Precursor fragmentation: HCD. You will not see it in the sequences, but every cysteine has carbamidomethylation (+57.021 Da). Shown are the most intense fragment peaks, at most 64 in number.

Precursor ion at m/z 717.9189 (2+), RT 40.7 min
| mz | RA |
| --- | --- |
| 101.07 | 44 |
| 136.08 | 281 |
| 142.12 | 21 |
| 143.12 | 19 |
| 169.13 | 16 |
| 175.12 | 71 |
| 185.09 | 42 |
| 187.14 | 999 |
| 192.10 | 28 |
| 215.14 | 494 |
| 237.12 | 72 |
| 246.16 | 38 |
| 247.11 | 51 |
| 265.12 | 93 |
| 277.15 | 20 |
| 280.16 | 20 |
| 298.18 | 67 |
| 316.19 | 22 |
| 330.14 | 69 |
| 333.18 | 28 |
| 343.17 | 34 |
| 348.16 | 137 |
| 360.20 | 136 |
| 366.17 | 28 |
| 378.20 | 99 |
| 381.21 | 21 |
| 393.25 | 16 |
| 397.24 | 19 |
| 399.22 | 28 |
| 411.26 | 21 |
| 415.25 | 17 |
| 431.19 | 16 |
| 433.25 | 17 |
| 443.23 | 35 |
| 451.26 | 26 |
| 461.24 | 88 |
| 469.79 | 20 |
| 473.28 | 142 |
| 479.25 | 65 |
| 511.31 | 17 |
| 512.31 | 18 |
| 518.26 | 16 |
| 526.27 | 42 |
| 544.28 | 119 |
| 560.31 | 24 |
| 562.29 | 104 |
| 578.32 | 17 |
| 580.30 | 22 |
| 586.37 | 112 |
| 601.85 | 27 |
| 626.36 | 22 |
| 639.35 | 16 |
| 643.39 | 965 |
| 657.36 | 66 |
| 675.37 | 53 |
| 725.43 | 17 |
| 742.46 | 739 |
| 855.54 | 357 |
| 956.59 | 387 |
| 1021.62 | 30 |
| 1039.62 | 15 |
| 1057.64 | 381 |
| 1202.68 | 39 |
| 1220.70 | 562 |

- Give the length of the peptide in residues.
  13 residues in total.

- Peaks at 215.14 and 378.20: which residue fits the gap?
  With a residue mass of 163.06, tyrosine (Y) matches the gap of 163.06.

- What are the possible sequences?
  TIYTTLVGLLNAR (0.99)

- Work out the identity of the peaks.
  136.08 (immonium Y); 175.12 (y1); 187.14 (a2); 215.14 (b2); 237.12 (int(YT-CO)); 246.16 (y2); 247.11 (int(YT-H2O)); 265.12 (int(YT)); 277.15 (int(IY)); 298.18 (int(TTL-H2O)); 316.19 (int(TTL)); 343.17 (y3-NH3); 348.16 (int(YTT-H2O)); 360.20 (y3); 366.17 (int(YTT)); 378.20 (b3); 415.25 (int(TTLV)); 451.26 (a4); 461.24 (b4-H2O); 469.79 (y9-H2O 2+); 473.28 (y4); 479.25 (b4); 562.29 (b5-H2O); 580.30 (b5); 586.37 (y5); 601.85 (y11-H2O 2+); 626.36 (y6-NH3); 643.39 (y6); 675.37 (b6-H2O); 725.43 (y7-NH3); 742.46 (y7); 855.54 (y8); 956.59 (y9); 1039.62 (y10-H2O); 1057.64 (y10); 1202.68 (y11-H2O); 1220.70 (y11)

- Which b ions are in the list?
  b2, b3, b4 and b5.

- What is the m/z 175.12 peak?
  That's y1 at m/z 175.12, in other words the last residue (R), charge 1+.